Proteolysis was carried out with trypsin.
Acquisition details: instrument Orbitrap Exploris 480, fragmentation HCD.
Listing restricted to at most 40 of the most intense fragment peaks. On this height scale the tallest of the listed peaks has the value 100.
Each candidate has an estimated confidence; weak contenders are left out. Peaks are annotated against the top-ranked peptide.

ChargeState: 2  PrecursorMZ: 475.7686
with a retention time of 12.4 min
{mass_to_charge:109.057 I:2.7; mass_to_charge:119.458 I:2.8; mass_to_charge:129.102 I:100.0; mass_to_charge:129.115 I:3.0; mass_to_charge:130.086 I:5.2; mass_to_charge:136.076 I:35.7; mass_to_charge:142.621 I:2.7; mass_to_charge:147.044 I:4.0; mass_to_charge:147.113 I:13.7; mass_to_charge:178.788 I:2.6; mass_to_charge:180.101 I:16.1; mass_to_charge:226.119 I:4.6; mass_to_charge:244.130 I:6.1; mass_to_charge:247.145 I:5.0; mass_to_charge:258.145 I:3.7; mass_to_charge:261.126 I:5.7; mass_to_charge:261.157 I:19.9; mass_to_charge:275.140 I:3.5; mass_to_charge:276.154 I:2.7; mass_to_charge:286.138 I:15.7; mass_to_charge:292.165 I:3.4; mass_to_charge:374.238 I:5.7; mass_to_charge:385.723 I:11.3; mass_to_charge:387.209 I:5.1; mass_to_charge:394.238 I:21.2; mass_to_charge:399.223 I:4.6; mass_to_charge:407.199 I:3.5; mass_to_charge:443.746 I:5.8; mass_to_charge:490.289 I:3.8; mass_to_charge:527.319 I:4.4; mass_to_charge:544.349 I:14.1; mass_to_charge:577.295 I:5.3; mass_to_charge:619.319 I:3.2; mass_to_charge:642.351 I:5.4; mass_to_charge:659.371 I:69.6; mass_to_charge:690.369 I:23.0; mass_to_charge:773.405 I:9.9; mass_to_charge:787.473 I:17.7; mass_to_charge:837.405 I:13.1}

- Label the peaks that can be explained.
  y1+ = 147.113, y2+ = 261.157, y3+ = 374.238, y5+ = 544.349, y6+ = 659.371, y7+ = 787.473, y7++ = 394.238, b2+ = 292.165, b3+ = 407.199, b5+ = 577.295, b6+ = 690.369, y1-H2O+ = 129.102, y1-NH3+ = 130.086, y2-NH3+ = 244.130, y5-NH3+ = 527.319, y6-NH3+ = 642.351, y7-NH3++ = 385.723, b2-NH3+ = 275.140, DGL internal = 286.138, DGLL internal = 399.223, immonium Y = 136.076

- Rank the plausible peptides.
  * YKDGLLNK	99%

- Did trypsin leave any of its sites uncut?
  missed=1; after K2.

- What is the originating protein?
  V-type ATP synthase subunit E (CPZ25_003365, A0A4P9C4W3), residues 130 to 137.

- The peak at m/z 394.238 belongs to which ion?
  For m/z 394.238, the assignment is y7++: the last 7 residues (KDGLLNK), charge 2+.

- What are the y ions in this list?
  y1, y2, y3, y5, y6 and y7.